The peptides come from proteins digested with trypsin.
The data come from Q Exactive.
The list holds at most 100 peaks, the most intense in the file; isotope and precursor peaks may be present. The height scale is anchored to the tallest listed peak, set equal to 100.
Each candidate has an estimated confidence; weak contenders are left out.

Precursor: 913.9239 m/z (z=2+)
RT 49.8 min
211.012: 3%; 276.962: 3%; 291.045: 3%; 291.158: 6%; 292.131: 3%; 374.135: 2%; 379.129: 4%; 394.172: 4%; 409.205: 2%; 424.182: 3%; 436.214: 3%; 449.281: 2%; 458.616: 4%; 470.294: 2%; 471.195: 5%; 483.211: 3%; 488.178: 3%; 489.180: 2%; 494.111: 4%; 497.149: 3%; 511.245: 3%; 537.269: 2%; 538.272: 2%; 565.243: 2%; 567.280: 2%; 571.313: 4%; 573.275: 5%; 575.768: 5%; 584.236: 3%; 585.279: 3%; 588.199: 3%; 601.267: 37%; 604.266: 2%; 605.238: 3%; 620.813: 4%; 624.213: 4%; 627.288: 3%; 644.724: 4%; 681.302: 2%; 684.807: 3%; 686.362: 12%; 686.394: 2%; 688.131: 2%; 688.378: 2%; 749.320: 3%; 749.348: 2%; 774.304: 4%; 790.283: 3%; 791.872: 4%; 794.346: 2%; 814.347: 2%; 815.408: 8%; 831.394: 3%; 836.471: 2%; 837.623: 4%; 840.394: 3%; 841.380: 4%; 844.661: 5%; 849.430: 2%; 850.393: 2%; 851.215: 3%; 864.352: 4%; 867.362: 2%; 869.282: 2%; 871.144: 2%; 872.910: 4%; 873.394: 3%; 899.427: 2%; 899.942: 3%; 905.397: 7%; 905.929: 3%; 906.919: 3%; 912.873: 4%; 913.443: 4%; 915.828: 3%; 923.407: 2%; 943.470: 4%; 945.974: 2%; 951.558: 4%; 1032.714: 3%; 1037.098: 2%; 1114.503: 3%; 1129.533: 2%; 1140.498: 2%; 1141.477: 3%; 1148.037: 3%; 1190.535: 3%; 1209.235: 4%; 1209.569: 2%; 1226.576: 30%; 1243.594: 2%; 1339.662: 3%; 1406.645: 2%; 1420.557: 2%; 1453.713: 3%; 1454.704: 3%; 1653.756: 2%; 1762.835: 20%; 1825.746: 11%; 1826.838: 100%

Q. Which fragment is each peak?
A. 374.135 [b3], 424.182 [b4-CH4SO], 488.178 [b4], 537.269 [b5-CH4SO], 584.236 [b5-NH3], 601.267 [b5], 681.302 [b6-NH3], 686.362 [y5], 749.348 [b7-CH4SO], 791.872 [y13²⁺], 815.408 [y6], 831.394 [y14-H2O²⁺], 840.394 [y14²⁺], 867.362 [b8-NH3], 905.397 [precursor-NH3²⁺], 943.470 [y7], 1129.533 [y9], 1141.477 [b10], 1209.569 [y10-NH3], 1226.576 [y10], 1339.662 [y11], 1453.713 [y12], 1454.704 [y12 isotope], 1826.838 [precursor]

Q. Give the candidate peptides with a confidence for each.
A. M[Oxidation]PENLPDAQEPLWDR
Estimated probability: 98%

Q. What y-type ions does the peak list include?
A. y5, y6, y7, y9, y10, y11, y12, y13 and y14.

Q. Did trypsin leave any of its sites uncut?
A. None were missed.

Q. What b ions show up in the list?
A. b3, b4, b5 and b10.

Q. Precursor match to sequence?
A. Expected m/z 913.9225; deviation +1.5 ppm.